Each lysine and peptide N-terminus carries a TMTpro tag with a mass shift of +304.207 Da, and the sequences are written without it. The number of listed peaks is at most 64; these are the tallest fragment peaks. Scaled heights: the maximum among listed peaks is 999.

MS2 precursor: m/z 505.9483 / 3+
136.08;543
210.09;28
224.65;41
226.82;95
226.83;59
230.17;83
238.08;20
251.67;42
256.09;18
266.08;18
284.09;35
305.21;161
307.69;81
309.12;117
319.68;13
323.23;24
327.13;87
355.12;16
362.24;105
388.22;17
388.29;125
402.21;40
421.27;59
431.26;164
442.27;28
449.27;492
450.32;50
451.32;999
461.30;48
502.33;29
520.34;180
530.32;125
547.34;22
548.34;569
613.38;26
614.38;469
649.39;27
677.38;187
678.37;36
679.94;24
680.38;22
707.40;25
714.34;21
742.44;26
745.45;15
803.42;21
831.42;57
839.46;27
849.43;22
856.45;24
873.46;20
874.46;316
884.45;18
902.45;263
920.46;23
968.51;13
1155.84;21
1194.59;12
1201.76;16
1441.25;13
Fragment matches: 451.32 -> y1 | 614.38 -> y2 | 307.69 -> y2++ | 742.44 -> y4 | 839.46 -> y5 | 968.51 -> y6 | 362.24 -> b1 | 449.27 -> b2 | 548.34 -> b3 | 677.38 -> b4 | 831.42 -> b6 | 902.45 -> b7 | 431.26 -> b2-H2O | 530.32 -> b3-H2O | 884.45 -> b7-H2O | 421.27 -> a2 | 520.34 -> a3 | 649.39 -> a4 | 803.42 -> a6 | 874.46 -> a7 | 266.08 -> int. EN[Ammonia-loss]G-H2O | 284.09 -> int. EN[Ammonia-loss]G | 355.12 -> int. EN[Ammonia-loss]GA | 136.08 -> imm(Y) | 305.21 -> cleaved tag
Top candidate: GSVEN[Ammonia-loss]GAYK
Conf.: highly likely, 90%
Modified residues: ammonia loss on N5; Formula: C55[13C]14H108N12[15N]4O21; Error: +0.3 ppm; Bonds covered: 8 of 8; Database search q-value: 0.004; Order not fixed by the main ion series: none

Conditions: The digesting enzyme was trypsin. Spectra were acquired on Orbitrap Fusion Lumos.